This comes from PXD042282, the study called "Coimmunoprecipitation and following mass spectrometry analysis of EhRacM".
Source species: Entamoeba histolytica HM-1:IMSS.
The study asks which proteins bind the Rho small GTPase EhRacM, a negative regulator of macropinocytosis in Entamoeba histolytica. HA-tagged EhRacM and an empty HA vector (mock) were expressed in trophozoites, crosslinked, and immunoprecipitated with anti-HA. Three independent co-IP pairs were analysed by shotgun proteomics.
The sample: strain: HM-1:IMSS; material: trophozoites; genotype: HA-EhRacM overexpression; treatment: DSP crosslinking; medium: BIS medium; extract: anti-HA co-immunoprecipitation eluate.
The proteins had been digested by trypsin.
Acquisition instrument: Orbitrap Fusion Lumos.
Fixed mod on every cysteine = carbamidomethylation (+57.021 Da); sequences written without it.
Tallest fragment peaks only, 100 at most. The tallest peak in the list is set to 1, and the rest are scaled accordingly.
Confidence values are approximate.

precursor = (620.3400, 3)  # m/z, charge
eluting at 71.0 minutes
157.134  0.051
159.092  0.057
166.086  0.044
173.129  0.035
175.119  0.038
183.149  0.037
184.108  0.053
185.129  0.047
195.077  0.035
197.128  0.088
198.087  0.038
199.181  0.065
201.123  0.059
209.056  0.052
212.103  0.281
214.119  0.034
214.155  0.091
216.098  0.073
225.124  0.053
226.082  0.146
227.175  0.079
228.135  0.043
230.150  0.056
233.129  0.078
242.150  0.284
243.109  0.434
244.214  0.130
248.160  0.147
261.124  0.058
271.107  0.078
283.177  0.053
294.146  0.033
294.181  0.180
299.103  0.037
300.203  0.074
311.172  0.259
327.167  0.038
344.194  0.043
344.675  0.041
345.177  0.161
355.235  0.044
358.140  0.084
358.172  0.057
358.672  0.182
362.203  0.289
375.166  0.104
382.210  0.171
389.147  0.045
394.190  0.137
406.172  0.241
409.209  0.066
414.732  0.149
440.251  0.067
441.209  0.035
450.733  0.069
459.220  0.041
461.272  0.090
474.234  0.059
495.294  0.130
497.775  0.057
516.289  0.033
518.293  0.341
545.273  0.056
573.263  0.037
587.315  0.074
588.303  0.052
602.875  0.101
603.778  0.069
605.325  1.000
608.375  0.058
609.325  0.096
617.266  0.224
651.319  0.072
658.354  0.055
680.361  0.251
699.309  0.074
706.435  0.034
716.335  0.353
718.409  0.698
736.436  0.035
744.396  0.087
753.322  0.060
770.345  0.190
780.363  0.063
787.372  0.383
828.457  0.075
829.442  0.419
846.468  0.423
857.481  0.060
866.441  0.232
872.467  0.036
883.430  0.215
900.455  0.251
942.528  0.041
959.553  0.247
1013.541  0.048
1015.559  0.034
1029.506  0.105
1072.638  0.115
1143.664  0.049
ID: NQYPNVALLQISGVNTK
Posterior probability: 0.99
Lower-ranked matches: -
Calculated monoisotopic mass: 1857.9949 Da
Matched intensity: 74%
Protein match: 60S ribosomal protein L35a, putative (EHI_014110, B1N4V3)
Residues: 21-37
Organism: Entamoeba histolytica
Precursor neutral mass: 1857.998 Da
Order taken from the database: N1-Q2, P4-N5, T16-K17
Ions assigned:
y6	605.325
y7	718.409
b2	243.109
y8	846.468
y8-NH3	829.442
b7	787.372
b6	716.335
y5	518.293
y3	362.203
int LQ	242.150
int PN	212.103
int PNV	311.172
b8	900.455
y9	959.553
b3	406.172
b5	617.266
b8-NH3	883.430
b7-NH3	770.345
int PNVA	382.210
y3-NH3	345.177
y8-H2O 2+	414.732
y2	248.160
b2-NH3	226.082
int PNVAL	495.294
y10	1072.638
int YPN	375.166
int LQ-CO	214.155
y4	461.272
int LL	227.175
int YP-CO	233.129
y8-H2O	828.457
y6-H2O	587.315
b6-NH3	699.309
int NT	216.098
int LL-CO	199.181
int YPNV	474.234
int IS	201.123
int YP	261.124
int PNVALL	608.375
int SGVN	358.172
y2-H2O	230.150
int PN-CO	184.108
y6-NH3	588.303
int AL-CO	157.134
y11	1143.664
b9	1013.541
int AL	185.129
b3-NH3	389.147
int LLQ	355.235
y3-H2O	344.194
y9-NH3	942.528
int NT-H2O	198.087
a8	872.467
int IS-CO	173.129
int NV	214.119